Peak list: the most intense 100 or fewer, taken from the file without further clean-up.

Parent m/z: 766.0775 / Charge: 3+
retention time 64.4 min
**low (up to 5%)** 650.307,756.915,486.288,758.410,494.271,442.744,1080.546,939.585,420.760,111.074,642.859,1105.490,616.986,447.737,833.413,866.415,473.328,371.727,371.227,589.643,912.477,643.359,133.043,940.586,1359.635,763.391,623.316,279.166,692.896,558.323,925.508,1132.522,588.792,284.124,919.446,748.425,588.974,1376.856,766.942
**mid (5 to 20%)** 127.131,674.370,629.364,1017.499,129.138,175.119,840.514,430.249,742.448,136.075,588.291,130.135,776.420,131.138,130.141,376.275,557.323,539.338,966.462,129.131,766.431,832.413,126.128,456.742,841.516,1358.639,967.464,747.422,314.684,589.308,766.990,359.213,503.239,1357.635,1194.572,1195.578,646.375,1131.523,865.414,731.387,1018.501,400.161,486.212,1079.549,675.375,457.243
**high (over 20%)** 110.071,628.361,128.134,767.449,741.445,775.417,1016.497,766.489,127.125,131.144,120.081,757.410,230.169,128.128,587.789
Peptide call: (tmt)-GAQAAIVVYDITNQETFAR
Confidence in the match: 99%
Modified residues: a TMT 6/10/11-plex tag on the N-terminus | Molecular formula: C99[13C]4H163N26[15N]O32 | Precursor error: +1.9 ppm | Intensity explained: 47% | Observed mass: 2295.211 Da | Residues whose order the peaks leave open: G1-Q3, N13-Q14, T16-A18
Interpreted peaks:
* 120.081 = Imm-F
* 126.128 = reporter ion
* 127.125 = reporter ion
* 127.131 = reporter ion
* 128.128 = reporter ion
* 128.134 = reporter ion
* 129.131 = reporter ion
* 129.138 = reporter ion
* 130.135 = reporter ion
* 130.141 = reporter ion
* 131.138 = reporter ion
* 131.144 = reporter ion
* 136.075 = Imm-Y
* 175.119 = y1
* 230.169 = whole tag
* 457.243 = int. ITNQ
* 486.288 = b3
* 494.271 = y4
* 557.323 = b4
* 558.323 = b4 isotope
* 623.316 = y5
* 628.361 = b5
* 629.364 = b5 isotope
* 741.445 = b6
* 742.448 = b6 isotope
* 840.514 = b7
* 841.516 = b7 isotope
* 865.414 = y7
* 866.415 = y7 isotope
* 939.585 = b8
* 940.586 = b8 isotope
* 966.462 = y8
* 967.464 = y8 isotope
* 1079.549 = y9
* 1080.546 = y9 isotope
* 1194.572 = y10
* 1195.578 = y10 isotope
* 1357.635 = y11
* 1358.639 = y11 isotope
* 1359.635 = y11 2nd isotope

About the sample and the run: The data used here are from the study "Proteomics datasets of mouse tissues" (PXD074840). The sample derives from Mus musculus. Recorded for this sample: strain: C57BL/6N; sex: male and female mixed in TMT set. Protein digestion was performed with trypsin. The fragmentation method was HCD, and the measurements were made on Orbitrap Exploris 240.